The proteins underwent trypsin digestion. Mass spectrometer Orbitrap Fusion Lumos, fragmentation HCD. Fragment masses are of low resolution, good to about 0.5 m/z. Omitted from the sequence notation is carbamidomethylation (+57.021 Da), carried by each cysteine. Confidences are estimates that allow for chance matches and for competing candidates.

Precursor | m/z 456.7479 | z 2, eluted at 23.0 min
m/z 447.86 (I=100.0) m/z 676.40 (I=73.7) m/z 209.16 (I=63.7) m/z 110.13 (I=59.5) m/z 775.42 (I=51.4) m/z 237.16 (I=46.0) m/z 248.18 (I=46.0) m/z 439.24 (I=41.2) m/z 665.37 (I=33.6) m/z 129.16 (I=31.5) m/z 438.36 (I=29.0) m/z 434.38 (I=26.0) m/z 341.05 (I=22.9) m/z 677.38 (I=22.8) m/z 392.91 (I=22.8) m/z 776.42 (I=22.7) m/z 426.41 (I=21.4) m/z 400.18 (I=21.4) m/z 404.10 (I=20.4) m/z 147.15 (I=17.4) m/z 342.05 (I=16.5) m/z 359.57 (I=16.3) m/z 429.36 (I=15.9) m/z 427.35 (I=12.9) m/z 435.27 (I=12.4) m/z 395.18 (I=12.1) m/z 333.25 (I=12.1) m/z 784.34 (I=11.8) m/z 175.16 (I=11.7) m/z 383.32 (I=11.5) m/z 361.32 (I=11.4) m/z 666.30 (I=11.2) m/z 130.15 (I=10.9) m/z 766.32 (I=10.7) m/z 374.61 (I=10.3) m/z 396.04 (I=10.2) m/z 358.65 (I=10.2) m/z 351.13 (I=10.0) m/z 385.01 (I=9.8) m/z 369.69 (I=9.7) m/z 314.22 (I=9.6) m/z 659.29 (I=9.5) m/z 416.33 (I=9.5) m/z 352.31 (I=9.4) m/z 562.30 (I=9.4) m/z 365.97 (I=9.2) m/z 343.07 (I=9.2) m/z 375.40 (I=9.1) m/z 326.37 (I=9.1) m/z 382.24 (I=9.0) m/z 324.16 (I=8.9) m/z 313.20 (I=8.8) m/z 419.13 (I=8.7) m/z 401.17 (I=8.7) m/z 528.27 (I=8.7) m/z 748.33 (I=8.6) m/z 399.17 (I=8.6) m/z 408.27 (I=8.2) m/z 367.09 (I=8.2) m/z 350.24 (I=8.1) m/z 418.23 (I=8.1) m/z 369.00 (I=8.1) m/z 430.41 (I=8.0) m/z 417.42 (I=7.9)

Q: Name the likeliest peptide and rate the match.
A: HVNKGETK, 99%

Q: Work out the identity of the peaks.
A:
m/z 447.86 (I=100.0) [precursor-H2O(2+)] m/z 676.40 (I=73.7) [y(6)] m/z 209.16 (I=63.7) [a(2)] m/z 110.13 (I=59.5) [none] m/z 775.42 (I=51.4) [y(7)] m/z 237.16 (I=46.0) [b(2)] m/z 248.18 (I=46.0) [y(2)] m/z 439.24 (I=41.2) [none] m/z 665.37 (I=33.6) [b(6)] m/z 129.16 (I=31.5) [y(1)-H2O] m/z 438.36 (I=29.0) [none] m/z 434.38 (I=26.0) [y(4)] m/z 341.05 (I=22.9) [none] m/z 677.38 (I=22.8) [y(6) 13C] m/z 392.91 (I=22.8) [none] m/z 776.42 (I=22.7) [y(7) 13C] m/z 426.41 (I=21.4) [none] m/z 400.18 (I=21.4) [none] m/z 404.10 (I=20.4) [none] m/z 147.15 (I=17.4) [y(1)] m/z 342.05 (I=16.5) [none] m/z 359.57 (I=16.3) [none] m/z 429.36 (I=15.9) [none] m/z 427.35 (I=12.9) [none] m/z 435.27 (I=12.4) [none] m/z 395.18 (I=12.1) [none] m/z 333.25 (I=12.1) [b(3)-H2O or b(6)(2+)] m/z 784.34 (I=11.8) [none] m/z 175.16 (I=11.7) [none] m/z 383.32 (I=11.5) [none] m/z 361.32 (I=11.4) [none] m/z 666.30 (I=11.2) [b(6) 13C] m/z 130.15 (I=10.9) [none] m/z 766.32 (I=10.7) [b(7)] m/z 374.61 (I=10.3) [none] m/z 396.04 (I=10.2) [none] m/z 358.65 (I=10.2) [none] m/z 351.13 (I=10.0) [b(3)] m/z 385.01 (I=9.8) [none] m/z 369.69 (I=9.7) [none] m/z 314.22 (I=9.6) [none] m/z 659.29 (I=9.5) [none] m/z 416.33 (I=9.5) [none] m/z 352.31 (I=9.4) [none] m/z 562.30 (I=9.4) [y(5)] m/z 365.97 (I=9.2) [none] m/z 343.07 (I=9.2) [none] m/z 375.40 (I=9.1) [none] m/z 326.37 (I=9.1) [none] m/z 382.24 (I=9.0) [none] m/z 324.16 (I=8.9) [none] m/z 313.20 (I=8.8) [none] m/z 419.13 (I=8.7) [none] m/z 401.17 (I=8.7) [none] m/z 528.27 (I=8.7) [none] m/z 748.33 (I=8.6) [none] m/z 399.17 (I=8.6) [none] m/z 408.27 (I=8.2) [none] m/z 367.09 (I=8.2) [none] m/z 350.24 (I=8.1) [none] m/z 418.23 (I=8.1) [none] m/z 369.00 (I=8.1) [none] m/z 430.41 (I=8.0) [none] m/z 417.42 (I=7.9) [none]